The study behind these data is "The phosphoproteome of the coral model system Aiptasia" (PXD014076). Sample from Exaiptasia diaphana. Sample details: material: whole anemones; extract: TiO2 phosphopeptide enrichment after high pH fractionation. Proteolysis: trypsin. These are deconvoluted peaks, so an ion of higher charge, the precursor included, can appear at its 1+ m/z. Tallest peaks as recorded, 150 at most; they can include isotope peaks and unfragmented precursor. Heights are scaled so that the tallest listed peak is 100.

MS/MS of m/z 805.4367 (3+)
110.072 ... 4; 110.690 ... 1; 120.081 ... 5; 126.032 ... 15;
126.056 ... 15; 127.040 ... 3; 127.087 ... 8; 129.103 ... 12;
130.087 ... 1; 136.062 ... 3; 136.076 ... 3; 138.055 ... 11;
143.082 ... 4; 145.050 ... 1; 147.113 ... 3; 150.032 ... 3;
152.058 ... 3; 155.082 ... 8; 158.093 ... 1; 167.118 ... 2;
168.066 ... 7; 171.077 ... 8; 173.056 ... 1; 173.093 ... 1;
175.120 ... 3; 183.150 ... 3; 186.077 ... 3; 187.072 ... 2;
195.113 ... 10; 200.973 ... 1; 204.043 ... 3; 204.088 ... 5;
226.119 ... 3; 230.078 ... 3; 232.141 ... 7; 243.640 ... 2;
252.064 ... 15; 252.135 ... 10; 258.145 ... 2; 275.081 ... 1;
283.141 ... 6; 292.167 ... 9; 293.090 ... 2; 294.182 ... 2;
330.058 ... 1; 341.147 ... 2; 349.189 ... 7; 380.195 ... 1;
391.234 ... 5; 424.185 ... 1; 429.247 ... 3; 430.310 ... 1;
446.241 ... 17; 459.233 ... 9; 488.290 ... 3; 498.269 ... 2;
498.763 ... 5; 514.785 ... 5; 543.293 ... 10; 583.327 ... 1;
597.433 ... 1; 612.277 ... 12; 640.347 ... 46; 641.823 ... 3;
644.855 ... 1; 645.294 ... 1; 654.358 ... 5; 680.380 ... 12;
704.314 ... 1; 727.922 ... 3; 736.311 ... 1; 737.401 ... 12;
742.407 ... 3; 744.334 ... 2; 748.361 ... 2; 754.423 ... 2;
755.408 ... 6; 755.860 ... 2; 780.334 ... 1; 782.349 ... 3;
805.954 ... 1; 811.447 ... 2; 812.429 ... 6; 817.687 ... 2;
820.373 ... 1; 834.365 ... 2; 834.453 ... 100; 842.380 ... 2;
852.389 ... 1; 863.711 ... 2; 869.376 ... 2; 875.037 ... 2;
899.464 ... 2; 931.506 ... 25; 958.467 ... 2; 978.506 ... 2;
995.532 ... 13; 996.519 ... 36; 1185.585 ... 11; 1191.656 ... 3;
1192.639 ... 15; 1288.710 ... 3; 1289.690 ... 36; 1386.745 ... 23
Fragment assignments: nothing assigned
Call: unknown